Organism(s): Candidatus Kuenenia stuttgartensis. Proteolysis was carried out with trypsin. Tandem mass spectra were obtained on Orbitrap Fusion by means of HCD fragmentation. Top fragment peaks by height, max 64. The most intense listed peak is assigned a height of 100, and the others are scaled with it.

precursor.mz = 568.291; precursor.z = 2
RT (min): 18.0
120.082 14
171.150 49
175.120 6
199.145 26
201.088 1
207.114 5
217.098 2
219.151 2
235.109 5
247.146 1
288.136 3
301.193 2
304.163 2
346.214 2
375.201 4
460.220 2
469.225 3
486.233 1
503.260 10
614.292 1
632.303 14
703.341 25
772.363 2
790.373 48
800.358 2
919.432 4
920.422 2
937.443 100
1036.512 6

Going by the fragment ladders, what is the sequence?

The precursor ion (m/z 568.291, charge 2+) has a neutral mass of 1134.567 Da.

y ions: C-terminus first, starting mass water plus a proton (19.018):
y1 175.120: +156.102 = R
y2 304.163: +129.043 = E
y3 375.201: +71.038 = A
y4 503.260: +128.059 = Q
y5 632.303: +129.043 = E
y6 703.341: +71.038 = A
y7 790.373: +87.032 = S
y8 937.443: +147.070 = F
y9 1036.512: +99.069 = V
Whole peptide (MH+) minus the last y ion: 99.06 = V

From the N-terminus, the b series, with one proton (1.007) as its origin:
b2 199.145: +198.138 = a gap consistent with V + V
b3 346.214: +147.069 = F

Matched to VVFSAEQAER, 1134.567 Da calc.

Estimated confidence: 99%
What each peak is: 120.082 is imm F, 171.150 is a2, 175.120 is y1, 199.145 is b2, 201.088 is AE internal, 207.114 is FS-CO internal, 217.098 is FS-H2O internal, 219.151 is VF-CO internal, 235.109 is FS internal, 247.146 is VF internal, 304.163 is y2, 346.214 is b3, 375.201 is y3, 460.220 is y8-H2O 2+, 469.225 is y8 2+, 486.233 is y4-NH3, 503.260 is y4, 614.292 is y5-H2O, 632.303 is y5, 703.341 is y6, 772.363 is y7-H2O, 790.373 is y7, 919.432 is y8-H2O, 920.422 is y8-NH3, 937.443 is y8, 1036.512 is y9